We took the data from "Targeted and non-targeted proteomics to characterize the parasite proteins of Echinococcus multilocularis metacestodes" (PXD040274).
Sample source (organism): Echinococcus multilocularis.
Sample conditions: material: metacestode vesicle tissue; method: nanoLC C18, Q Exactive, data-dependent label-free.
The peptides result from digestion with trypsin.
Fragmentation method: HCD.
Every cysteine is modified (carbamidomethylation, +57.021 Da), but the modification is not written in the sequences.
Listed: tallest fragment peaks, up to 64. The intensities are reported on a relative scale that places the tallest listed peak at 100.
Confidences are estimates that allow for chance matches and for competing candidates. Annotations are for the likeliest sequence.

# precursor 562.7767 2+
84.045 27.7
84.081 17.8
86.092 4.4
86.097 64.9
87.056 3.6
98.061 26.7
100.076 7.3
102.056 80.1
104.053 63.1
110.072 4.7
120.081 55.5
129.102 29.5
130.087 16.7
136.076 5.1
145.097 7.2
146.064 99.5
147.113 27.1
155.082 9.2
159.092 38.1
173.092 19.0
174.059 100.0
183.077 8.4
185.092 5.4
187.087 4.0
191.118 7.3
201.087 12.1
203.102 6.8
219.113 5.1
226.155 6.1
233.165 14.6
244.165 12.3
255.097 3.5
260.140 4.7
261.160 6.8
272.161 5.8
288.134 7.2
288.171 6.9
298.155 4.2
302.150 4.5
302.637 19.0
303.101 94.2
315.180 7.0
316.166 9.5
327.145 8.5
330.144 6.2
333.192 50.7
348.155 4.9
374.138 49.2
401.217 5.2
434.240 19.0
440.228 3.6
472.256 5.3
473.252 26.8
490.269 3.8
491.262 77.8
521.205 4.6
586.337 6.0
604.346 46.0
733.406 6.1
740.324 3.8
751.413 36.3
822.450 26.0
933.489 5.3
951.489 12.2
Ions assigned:
y1 147.113
y2 333.192
y3 434.240
y4 491.262
y5 604.346
y6 751.413
y7 822.450
y8 951.489
b1 174.059
b2 303.101
b3 374.138
b4 521.205
y1-H2O 129.102
y1-NH3 130.087
y2-H2O 315.180
y2-NH3 316.166
y4-H2O 473.252
y5-H2O 586.337
y6-H2O 733.406
y8-H2O 933.489
a1 146.064
EA-CO internal 173.092
EA-H2O internal 183.077
AF-CO internal 191.118
EA internal 201.087
AF internal 219.113
FL-CO internal 233.165
TW-CO internal 260.140
FL internal 261.160
LGT internal 272.161
TW internal 288.134
EAF-H2O internal 330.144
EAF internal 348.155
imm(E-H2O) 84.045
imm(K-NH3) 84.081
imm(L/I) 86.097
imm(E) 102.056
imm(M) 104.053
imm(F) 120.081
imm(W) 159.092
Potential peptides:
1. [+42.0106]-MEAFLGTWK: high, 99%
Modified residues: acetylation on the N-terminus; Mass error: +1.4 ppm; Matched intensity: 87%; Backbone bonds with an ion: 8 of 8; Stretches of unproven order: none